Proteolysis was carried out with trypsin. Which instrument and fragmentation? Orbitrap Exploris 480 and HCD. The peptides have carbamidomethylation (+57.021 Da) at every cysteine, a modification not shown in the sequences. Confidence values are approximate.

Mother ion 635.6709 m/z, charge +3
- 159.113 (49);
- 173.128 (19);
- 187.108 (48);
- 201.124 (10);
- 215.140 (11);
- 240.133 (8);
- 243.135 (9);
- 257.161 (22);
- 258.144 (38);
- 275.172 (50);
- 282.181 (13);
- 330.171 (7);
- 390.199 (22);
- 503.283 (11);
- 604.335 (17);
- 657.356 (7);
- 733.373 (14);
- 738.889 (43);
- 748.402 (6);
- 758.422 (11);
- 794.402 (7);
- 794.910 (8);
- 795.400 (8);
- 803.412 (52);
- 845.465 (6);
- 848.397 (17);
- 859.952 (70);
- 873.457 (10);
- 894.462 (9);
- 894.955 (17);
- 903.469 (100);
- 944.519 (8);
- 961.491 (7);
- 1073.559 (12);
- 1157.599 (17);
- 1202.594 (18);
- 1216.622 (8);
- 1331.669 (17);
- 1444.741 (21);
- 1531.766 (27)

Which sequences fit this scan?
VSLEYRPVIDETLDQK, probability 99%

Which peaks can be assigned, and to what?
159.11 (a2) | 173.13 (int SL-CO) | 187.11 (b2) | 201.12 (int SL) | 215.14 (int TL) | 243.14 (int LE) | 257.16 (y2-H2O) | 258.14 (y2-NH3) | 275.17 (y2) | 282.18 (b3-H2O) | 390.20 (y3) | 503.28 (y4) | 604.34 (y5) | 657.36 (y11++) | 733.37 (y6) | 738.89 (y12++) | 748.40 (b6) | 794.40 (y13-H2O++) | 794.91 (y13-H2O++ M+1) | 803.41 (y13++) | 848.40 (y7) | 859.95 (y14++) | 894.46 (y15-H2O++) | 894.96 (y15-NH3++) | 903.47 (y15++) | 944.52 (b8) | 961.49 (y8) | 1157.60 (y10)

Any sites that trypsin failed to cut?
There are none.

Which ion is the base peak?
m/z 903.469 is labelled y15++, which refers to the last 15 residues (SLEYRPVIDETLDQK), charge 2+.

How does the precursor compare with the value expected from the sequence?
The m/z should be 635.6703 in theory, so the error is +0.9 ppm.

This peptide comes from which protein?
Succinate dehydrogenase [ubiquinone] flavoprotein subunit, mitochondrial (RvY_14572, A0A1D1VZ17, Ramazzottius varieornatus), residues 634 to 649.